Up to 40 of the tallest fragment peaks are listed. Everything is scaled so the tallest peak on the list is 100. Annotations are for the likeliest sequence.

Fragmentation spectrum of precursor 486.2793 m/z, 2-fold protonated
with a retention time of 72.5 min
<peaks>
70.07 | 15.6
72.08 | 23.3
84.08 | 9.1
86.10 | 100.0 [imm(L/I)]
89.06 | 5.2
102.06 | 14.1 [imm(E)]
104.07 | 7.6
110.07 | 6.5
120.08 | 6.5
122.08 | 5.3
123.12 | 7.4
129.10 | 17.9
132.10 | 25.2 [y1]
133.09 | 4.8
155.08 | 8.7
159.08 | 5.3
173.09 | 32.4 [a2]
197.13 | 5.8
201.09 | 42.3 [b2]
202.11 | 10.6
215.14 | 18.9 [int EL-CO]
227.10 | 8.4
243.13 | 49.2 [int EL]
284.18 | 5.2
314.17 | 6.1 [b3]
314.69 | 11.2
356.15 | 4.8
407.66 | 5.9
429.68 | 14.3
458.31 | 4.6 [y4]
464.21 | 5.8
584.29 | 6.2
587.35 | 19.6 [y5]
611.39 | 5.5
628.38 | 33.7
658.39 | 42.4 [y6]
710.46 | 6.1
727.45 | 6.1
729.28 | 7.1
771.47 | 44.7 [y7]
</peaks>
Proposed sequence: AELAERLGL
Conf.: tentative
Also possible: AELAEVRAL, tentative

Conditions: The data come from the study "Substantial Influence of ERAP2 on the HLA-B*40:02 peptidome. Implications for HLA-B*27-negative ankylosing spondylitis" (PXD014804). Sample species: Homo sapiens. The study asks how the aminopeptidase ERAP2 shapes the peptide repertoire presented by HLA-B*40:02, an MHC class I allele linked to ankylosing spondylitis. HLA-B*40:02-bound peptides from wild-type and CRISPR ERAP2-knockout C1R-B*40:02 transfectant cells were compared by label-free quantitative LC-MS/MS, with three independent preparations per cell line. Recorded for this sample: strain: HMy2.C1R transfected with HLA-B*40:02; material: B lymphoblastoid cells; extract: HLA class I-bound peptides (W6/32 immunoaffinity, acid elution). No protease step here; the peptides were measured undigested. Instrument and fragmentation method: Q Exactive, HCD.